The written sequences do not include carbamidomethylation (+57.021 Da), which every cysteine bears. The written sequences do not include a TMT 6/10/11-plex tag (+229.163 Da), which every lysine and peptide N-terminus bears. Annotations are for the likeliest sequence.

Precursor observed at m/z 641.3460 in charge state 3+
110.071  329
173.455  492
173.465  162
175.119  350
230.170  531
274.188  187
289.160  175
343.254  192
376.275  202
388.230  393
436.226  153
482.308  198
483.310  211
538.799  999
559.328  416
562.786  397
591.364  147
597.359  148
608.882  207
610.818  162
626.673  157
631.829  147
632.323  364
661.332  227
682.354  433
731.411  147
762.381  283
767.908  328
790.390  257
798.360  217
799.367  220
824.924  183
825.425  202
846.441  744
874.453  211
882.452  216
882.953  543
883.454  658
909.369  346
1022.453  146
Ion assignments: 175.119 y1 +R; 274.188 y2 +V; 388.230 y3 +N; 538.799 y7++; 631.829 y9++ +AN[+0.9840]; 682.354 y10++ +T; 790.390 y12++ +TD; 343.254 b1 +I; 559.328 b3 +TD; 731.411 b5 +TA; 846.441 b6 +N[+0.9840]; 767.908 b10++; 824.924 b11++ +N; 874.453 b12++ +V; 230.170 intact tag; 825.425 b11++ iso1
First choice: ITDTAN[+0.9840]ESKDNVR
Estimated confidence: 99%
Elemental formula: C74[13C]8H138N20[15N]2O30
Calculated mass: 1921.0158 Da
Intensity explained: 47%
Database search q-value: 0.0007

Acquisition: The origin of the sample is Homo sapiens. Sample details: material: sperm from semen; clinical group: normal. Proteolysis: trypsin. Which instrument and fragmentation? Orbitrap Fusion and HCD.